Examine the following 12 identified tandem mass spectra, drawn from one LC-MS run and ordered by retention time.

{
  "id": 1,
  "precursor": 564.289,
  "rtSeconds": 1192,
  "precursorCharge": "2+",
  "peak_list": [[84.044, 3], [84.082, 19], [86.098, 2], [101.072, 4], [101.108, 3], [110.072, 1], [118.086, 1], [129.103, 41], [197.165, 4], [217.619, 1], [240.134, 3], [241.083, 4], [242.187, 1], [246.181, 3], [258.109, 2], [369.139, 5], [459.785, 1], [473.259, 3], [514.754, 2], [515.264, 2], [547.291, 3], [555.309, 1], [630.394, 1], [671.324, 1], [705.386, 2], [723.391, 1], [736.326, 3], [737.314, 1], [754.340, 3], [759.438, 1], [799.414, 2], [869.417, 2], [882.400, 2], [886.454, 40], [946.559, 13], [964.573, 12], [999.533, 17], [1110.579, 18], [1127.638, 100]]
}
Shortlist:
  (pyro)-QEQEKQQKV - strong
Peak identities: y1 at 118.086, y2 at 246.181, y5 at 630.394, y6 at 759.438, b2 at 241.083, b3 at 369.139, b6 at 754.340, b7 at 882.400, b6-H2O at 736.326, b6-NH3 at 737.314, a1 at 84.044, Imm-K-NH3 at 84.082, Imm-Q at 101.072, Imm-K at 101.108

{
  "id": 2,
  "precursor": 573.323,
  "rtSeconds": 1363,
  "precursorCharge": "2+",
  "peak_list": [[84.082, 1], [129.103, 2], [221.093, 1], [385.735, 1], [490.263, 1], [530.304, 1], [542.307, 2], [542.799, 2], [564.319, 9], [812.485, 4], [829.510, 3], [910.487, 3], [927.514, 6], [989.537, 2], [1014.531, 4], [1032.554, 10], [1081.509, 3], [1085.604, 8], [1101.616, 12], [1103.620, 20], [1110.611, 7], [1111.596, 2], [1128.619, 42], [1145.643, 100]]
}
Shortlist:
  RLRTERDSL - strong
Peak identities: y4 at 490.263, y8 at 989.537, b6 at 812.485, b7 at 927.514, b7-NH3 at 910.487, precursor-H2O++ at 564.319, precursor at 1145.643

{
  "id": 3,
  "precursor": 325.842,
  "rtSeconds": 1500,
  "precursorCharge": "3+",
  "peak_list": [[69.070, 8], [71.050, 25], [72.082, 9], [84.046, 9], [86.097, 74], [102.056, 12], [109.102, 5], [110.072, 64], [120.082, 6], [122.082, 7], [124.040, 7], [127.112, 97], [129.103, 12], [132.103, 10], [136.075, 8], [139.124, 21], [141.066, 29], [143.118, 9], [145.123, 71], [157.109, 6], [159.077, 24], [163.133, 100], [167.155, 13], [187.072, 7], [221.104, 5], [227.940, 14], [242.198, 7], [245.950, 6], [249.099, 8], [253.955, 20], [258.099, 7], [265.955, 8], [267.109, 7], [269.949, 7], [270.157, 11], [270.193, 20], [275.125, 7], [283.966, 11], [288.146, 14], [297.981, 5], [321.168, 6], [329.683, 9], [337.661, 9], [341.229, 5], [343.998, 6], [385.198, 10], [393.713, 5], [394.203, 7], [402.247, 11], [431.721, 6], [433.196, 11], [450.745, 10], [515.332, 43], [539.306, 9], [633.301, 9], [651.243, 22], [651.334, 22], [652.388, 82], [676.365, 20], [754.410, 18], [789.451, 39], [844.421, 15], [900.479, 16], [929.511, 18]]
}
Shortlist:
  GEHHGRLGI - very strong
Peak identities: y1 at 132.103, y5 at 515.332, y6 at 652.388, y7 at 789.451, b2 at 187.072, b6++ at 337.661, b7++ at 394.203, b8 at 844.421, y8-H2O at 900.479, y8-H2O++ at 450.745, b7-H2O++ at 385.198, a2 at 159.077, Imm-E-H2O at 84.046, Imm-L/I at 86.097, Imm-E at 102.056, Imm-H at 110.072

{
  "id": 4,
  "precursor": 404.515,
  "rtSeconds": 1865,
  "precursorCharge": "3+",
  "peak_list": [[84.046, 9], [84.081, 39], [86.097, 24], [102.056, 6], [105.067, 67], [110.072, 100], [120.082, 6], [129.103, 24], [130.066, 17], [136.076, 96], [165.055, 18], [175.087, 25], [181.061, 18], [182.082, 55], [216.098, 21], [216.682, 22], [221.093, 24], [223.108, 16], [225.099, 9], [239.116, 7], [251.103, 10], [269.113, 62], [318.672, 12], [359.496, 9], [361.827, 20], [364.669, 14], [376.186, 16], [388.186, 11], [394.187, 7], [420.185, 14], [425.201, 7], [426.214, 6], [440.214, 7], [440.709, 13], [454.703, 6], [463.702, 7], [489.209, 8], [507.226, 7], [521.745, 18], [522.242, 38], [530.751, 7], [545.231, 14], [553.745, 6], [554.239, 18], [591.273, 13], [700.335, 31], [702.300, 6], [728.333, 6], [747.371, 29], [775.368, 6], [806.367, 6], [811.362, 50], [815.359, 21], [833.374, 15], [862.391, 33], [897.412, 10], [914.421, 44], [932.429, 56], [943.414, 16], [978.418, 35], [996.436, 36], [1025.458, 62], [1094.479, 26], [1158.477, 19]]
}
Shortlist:
  SQM(ox)RWTHSY - very strong
Peak identities: y1 at 182.082, y2 at 269.113, y4 at 507.226, y6++ at 425.201, y7 at 996.436, b2 at 216.098, b6 at 806.367, b7 at 943.414, y2-H2O at 251.103, y4-H2O at 489.209, y7-H2O at 978.418, y8-H2O++ at 553.745, y8-NH3++ at 554.239, b7-NH3++ at 463.702, int M(ox)RWT at 591.273, Imm-Q-NH3 at 84.046, Imm-H at 110.072, Imm-Y at 136.076

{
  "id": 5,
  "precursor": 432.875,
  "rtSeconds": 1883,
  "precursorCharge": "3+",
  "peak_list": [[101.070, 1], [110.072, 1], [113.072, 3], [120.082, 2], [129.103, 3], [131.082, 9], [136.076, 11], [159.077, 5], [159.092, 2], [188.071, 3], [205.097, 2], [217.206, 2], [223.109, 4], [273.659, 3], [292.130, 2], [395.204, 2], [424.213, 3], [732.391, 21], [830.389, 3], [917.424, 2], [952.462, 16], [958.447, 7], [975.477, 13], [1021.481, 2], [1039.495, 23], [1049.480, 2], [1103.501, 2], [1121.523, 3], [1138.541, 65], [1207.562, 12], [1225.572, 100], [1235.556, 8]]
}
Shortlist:
  ASYQDRRQSW - very strong
Peak identities: y1 at 205.097, y2 at 292.130, y5 at 732.391, y6++ at 424.213, y7 at 975.477, y8 at 1138.541, y9 at 1225.572, b2 at 159.077, y6-NH3 at 830.389, y7-NH3 at 958.447, y8-NH3 at 1121.523, y9-H2O at 1207.562, a2 at 131.082, Imm-Q at 101.070, Imm-Y at 136.076, Imm-W at 159.092

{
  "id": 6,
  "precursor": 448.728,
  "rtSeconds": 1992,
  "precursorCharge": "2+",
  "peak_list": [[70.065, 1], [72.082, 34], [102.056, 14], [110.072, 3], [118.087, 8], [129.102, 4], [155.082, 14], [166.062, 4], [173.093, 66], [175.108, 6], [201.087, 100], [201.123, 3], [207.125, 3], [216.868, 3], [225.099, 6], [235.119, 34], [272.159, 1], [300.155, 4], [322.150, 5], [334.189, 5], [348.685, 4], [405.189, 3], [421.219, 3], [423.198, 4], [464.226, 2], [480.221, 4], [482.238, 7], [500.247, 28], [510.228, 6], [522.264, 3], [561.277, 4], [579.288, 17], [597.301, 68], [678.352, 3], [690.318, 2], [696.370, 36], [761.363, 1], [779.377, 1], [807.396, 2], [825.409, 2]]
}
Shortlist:
  AEVPHSTGV - very strong
Peak identities: y1 at 118.087, y2 at 175.108, y5 at 500.247, y6 at 597.301, y7 at 696.370, y7++ at 348.685, y8 at 825.409, b2 at 201.087, b3 at 300.155, b8 at 779.377, y5-H2O at 482.238, y6-H2O at 579.288, y7-H2O at 678.352, y8-H2O at 807.396, b8-H2O at 761.363, a2 at 173.093, a3 at 272.159, int PH-CO at 207.125, int HS at 225.099, int PH at 235.119, int PHS at 322.150, int VPH at 334.189, int VPHS at 421.219, int PHST at 423.198, int PHSTG at 480.221, Imm-P at 70.065, Imm-V at 72.082, Imm-E at 102.056, Imm-H at 110.072

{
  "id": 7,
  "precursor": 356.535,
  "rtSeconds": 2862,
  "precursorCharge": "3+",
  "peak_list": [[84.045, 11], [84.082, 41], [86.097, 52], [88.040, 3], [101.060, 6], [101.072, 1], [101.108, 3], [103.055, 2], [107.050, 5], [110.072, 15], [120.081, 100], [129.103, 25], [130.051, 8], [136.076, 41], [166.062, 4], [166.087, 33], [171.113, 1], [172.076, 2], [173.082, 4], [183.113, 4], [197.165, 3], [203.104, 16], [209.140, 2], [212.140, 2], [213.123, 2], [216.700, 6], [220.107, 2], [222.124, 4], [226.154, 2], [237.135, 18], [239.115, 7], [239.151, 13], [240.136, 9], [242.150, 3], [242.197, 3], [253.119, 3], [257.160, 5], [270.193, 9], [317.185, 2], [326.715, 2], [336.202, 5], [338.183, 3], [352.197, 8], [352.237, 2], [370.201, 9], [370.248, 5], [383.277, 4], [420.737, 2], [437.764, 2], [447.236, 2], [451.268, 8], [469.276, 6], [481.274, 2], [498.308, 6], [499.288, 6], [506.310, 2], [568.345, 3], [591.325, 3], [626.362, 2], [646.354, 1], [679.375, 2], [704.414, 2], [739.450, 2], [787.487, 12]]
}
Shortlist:
  KQGPKIYSF - strong
Peak identities: y1 at 166.087, y2 at 253.119, b2 at 257.160, b6++ at 326.715, b2-H2O at 239.151, b2-NH3 at 240.136, a1 at 101.108, int PK at 226.154, Imm-Q-NH3 at 84.045, Imm-K-NH3 at 84.082, Imm-L/I at 86.097, Imm-Q at 101.072, Imm-F at 120.081, Imm-Y at 136.076

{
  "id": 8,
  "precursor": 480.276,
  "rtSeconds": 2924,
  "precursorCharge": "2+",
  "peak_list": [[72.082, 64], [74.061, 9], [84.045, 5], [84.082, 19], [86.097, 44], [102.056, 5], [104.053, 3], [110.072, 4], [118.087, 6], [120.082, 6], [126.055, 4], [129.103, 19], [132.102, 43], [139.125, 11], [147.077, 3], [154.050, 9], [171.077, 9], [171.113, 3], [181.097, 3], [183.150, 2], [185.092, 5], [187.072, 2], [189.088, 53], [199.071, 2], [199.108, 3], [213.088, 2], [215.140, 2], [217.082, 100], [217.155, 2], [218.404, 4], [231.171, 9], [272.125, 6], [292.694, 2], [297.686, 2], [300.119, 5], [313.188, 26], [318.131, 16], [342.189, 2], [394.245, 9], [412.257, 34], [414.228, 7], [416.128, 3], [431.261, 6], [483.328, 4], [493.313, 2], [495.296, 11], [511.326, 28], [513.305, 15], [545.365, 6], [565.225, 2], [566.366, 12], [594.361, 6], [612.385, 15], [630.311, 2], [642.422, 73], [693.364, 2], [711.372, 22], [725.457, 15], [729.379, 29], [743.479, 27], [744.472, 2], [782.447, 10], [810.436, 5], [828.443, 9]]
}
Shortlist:
  SETPSKVVI - very strong
Peak identities: y1 at 132.102, y2 at 231.171, y5 at 545.365, y6 at 642.422, b2 at 217.082, b3 at 318.131, b6 at 630.311, b7 at 729.379, b8 at 828.443, y7-H2O at 725.457, b2-H2O at 199.071, b3-H2O at 300.119, b7-H2O at 711.372, b8-H2O at 810.436, a2 at 189.088, int TP-CO at 171.113, int TP-H2O at 181.097, int PS at 185.092, int TP at 199.108, int PSK at 313.188, int PSKV at 412.257, int PSKVV at 511.326, Imm-V at 72.082, Imm-T at 74.061, Imm-E-H2O at 84.045, Imm-K-NH3 at 84.082, Imm-L/I at 86.097, Imm-E at 102.056

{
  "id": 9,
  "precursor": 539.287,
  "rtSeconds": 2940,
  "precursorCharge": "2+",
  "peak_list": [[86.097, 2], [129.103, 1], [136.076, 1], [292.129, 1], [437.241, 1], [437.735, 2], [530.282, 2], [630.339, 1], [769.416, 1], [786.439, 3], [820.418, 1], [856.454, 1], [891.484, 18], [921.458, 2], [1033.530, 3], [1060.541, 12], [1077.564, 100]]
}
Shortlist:
  RTAMGLRSW - strong
Peak identities: y2 at 292.129, y7 at 820.418, y8 at 921.458, b6 at 630.339, b7 at 786.439, b8++ at 437.241, b7-NH3 at 769.416, b8-NH3 at 856.454, precursor-H2O++ at 530.282, precursor at 1077.564, Imm-L/I at 86.097

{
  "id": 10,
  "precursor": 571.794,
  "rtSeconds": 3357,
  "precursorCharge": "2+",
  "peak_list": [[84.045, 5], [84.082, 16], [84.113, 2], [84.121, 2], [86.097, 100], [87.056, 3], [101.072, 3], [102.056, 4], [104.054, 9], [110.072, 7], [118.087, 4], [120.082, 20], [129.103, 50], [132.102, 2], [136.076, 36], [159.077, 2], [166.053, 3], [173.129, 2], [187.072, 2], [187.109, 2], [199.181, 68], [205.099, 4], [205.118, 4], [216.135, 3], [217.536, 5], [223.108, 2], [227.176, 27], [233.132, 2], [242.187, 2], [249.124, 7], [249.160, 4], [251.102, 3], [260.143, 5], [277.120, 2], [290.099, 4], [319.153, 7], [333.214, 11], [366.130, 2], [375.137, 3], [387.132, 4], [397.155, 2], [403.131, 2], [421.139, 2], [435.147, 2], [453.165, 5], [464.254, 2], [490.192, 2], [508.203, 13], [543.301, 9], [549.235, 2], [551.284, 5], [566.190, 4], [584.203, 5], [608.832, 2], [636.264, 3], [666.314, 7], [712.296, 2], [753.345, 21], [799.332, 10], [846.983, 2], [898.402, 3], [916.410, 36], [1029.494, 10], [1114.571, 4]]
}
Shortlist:
  ILYSDSMKSV - very strong
Peak identities: y1 at 118.087, y2 at 205.118, y3 at 333.214, y4 at 464.254, y5 at 551.284, y6 at 666.314, y7 at 753.345, y8 at 916.410, y9 at 1029.494, b2 at 227.176, y2-H2O at 187.109, y8-H2O at 898.402, a2 at 199.181, int KS at 216.135, int YS-CO at 223.108, int YS at 251.102, int MK at 260.143, int SDS at 290.099, int YSD at 366.130, int SDSM at 421.139, int YSDS at 453.165, Imm-K-NH3 at 84.082, Imm-L/I at 86.097, Imm-M at 104.054, Imm-Y at 136.076

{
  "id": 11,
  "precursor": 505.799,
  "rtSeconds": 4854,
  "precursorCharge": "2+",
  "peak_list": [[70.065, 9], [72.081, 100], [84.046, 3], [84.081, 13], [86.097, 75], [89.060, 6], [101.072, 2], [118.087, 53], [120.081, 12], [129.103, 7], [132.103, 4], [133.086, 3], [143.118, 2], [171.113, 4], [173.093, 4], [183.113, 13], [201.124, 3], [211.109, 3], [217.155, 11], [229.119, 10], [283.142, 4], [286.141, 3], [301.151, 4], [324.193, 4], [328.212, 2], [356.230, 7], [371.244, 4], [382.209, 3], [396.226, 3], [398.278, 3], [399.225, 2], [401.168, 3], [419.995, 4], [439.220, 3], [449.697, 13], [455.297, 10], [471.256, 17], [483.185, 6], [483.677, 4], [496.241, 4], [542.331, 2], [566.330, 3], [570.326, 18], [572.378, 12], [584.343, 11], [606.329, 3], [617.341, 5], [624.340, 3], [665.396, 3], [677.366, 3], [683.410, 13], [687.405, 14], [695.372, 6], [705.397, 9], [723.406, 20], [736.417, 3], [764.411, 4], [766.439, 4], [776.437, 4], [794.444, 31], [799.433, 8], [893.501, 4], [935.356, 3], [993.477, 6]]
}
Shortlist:
  (pyro)-QVLDGKVAVV - very strong
Peak identities: y1 at 118.087, y2 at 217.155, y6 at 572.378, y7 at 687.405, b2 at 211.109, b3 at 324.193, b4 at 439.220, b5 at 496.241, b6 at 624.340, b7 at 723.406, b8 at 794.444, b6-H2O at 606.329, b7-H2O at 705.397, b8-H2O at 776.437, a1 at 84.046, a2 at 183.113, int VA-CO at 143.118, int VA at 171.113, int LD-CO at 201.124, int LD at 229.119, int LDG at 286.141, int DGK at 301.151, int GKVA at 356.230, int KVAV at 398.278, Imm-V at 72.081, Imm-K-NH3 at 84.081, Imm-L/I at 86.097, Imm-Q at 101.072

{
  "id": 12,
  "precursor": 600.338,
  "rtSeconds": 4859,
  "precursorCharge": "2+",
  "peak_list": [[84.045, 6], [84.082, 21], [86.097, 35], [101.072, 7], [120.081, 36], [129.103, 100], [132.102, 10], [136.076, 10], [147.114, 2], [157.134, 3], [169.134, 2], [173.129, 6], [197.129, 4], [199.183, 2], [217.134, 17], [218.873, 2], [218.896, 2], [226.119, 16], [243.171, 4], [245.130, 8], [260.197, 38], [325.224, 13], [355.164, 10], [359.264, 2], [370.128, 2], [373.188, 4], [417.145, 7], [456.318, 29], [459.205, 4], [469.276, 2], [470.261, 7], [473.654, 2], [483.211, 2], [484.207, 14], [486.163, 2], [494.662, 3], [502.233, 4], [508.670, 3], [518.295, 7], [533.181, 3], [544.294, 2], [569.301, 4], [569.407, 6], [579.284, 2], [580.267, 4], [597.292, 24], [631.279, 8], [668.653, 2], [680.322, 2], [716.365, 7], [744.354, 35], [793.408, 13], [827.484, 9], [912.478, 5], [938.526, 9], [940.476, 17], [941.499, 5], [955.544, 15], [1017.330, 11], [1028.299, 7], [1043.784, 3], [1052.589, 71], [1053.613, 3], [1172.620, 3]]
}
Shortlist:
  FPQEELPVKL - very strong
Peak identities: y1 at 132.102, y2 at 260.197, y3 at 359.264, y4 at 456.318, y5 at 569.407, y7 at 827.484, y8 at 955.544, y9 at 1052.589, b2 at 245.130, b3 at 373.188, b4 at 502.233, b5 at 631.279, b6 at 744.354, b8 at 940.476, y2-NH3 at 243.171, y8-NH3 at 938.526, y8-H2O++ at 469.276, y9-NH3++ at 518.295, a2 at 217.134, a6 at 716.365, a8 at 912.478, int PV-CO at 169.134, int PV at 197.129, int PQ at 226.119, int PVK at 325.224, int PQE at 355.164, int PQEE at 484.207, int PQEEL at 597.292, Imm-E-H2O at 84.045, Imm-K-NH3 at 84.082, Imm-L/I at 86.097, Imm-Q at 101.072, Imm-F at 120.081

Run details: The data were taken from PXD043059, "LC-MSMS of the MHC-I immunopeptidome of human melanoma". The sample derives from Homo sapiens. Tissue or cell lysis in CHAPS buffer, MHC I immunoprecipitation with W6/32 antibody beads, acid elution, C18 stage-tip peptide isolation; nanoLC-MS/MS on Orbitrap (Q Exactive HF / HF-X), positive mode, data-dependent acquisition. The experiment did not involve protease digestion of the sample.